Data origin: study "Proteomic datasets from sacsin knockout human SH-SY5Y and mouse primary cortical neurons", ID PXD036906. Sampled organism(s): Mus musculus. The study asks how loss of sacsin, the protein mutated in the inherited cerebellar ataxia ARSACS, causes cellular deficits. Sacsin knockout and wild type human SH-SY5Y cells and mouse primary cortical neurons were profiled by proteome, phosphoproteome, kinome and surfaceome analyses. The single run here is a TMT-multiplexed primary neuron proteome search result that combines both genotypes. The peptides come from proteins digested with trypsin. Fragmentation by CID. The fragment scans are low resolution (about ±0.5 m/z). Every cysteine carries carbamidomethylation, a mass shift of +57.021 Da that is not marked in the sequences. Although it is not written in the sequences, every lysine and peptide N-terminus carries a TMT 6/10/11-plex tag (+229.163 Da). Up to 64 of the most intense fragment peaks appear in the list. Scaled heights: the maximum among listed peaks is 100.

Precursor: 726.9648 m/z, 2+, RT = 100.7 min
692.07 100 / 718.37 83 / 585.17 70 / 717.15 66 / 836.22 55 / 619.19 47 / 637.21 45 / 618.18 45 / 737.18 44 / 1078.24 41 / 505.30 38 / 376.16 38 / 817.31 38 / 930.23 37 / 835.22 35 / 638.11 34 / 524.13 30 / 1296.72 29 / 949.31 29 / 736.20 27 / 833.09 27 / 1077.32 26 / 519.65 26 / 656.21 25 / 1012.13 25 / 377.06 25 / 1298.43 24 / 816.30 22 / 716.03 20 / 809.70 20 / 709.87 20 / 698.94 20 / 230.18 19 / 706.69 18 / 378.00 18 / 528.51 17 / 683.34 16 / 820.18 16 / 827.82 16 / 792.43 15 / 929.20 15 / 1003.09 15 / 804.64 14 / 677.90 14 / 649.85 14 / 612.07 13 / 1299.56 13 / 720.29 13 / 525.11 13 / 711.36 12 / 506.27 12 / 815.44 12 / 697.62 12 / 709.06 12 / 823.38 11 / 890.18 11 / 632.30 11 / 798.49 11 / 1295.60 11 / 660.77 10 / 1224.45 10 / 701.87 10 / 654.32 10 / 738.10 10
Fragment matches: 376.16 [y1] | 505.30 [y2] | 506.27 [y2 isotope] | 524.13 [b2] | 525.11 [b2 isotope] | 618.18 [y3] | 619.19 [b3-H2O] | 637.21 [b3] | 717.15 [y4] | 736.20 [b4] | 816.30 [y5] | 817.31 [b5-H2O] | 835.22 [b5] | 929.20 [y6] | 1077.32 [b7]
Likeliest peptide: FFLVVIEK, probability 99%
Modified residues: only the fixed ones | Calculated monoisotopic mass: 1451.9158 Da | Precursor mass error: -0.5 ppm | Matched intensity: 30% | Cleavages seen: 6 of 7 | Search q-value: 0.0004 | Protein match: DmX-like protein 2 (Dmxl2, Q8BPN8) | Residues: 893-900 | Species: Mus musculus | Neutral mass: 1451.915 Da